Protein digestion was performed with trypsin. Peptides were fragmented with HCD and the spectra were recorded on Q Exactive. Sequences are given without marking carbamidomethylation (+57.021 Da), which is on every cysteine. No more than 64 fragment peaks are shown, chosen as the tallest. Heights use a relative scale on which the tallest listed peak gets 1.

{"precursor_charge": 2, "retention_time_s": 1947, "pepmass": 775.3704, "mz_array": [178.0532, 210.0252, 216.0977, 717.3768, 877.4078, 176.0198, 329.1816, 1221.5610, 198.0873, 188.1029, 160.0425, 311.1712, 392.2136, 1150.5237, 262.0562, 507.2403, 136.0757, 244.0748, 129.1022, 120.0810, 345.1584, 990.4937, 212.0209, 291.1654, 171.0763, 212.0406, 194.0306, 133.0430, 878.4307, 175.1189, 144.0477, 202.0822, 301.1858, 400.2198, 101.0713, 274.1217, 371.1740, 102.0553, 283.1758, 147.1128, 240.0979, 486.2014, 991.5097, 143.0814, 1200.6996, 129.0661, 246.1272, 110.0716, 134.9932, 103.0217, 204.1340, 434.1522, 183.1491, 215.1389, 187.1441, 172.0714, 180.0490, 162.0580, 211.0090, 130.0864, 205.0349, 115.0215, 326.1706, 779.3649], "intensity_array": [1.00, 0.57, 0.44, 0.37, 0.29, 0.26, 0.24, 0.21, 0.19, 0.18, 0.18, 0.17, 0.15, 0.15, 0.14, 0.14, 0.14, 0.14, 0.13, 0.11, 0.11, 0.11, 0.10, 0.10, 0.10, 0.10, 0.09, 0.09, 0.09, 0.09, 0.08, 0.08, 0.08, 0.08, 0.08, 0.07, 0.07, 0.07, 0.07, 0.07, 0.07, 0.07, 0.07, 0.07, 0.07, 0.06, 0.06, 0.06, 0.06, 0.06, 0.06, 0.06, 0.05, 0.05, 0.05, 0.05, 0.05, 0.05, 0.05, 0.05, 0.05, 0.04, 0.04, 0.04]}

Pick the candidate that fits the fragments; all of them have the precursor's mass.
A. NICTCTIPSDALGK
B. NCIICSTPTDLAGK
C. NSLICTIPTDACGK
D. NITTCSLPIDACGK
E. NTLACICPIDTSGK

Candidate E: NTLACICPIDTSGK.

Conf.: very strong, 99%
Peak assignments: 129.1022 y1-18, 130.0864 y1-17, 133.0430 imm. C(cam), 147.1128 y1, 188.1029 a2, 198.0873 b2-18, 204.1340 y2, 216.0977 b2, 291.1654 y3, 301.1858 a3, 311.1712 b3-18, 326.1706 int(PID), 329.1816 b3, 345.1584 int(LAC), 371.1740 int(ICP), 392.2136 y4, 400.2198 b4, 434.1522 int(CIC), 486.2014 int(CPID), 507.2403 y5, 717.3768 y7, 877.4078 y8, 990.4937 y9, 1150.5237 y10, 1221.5610 y11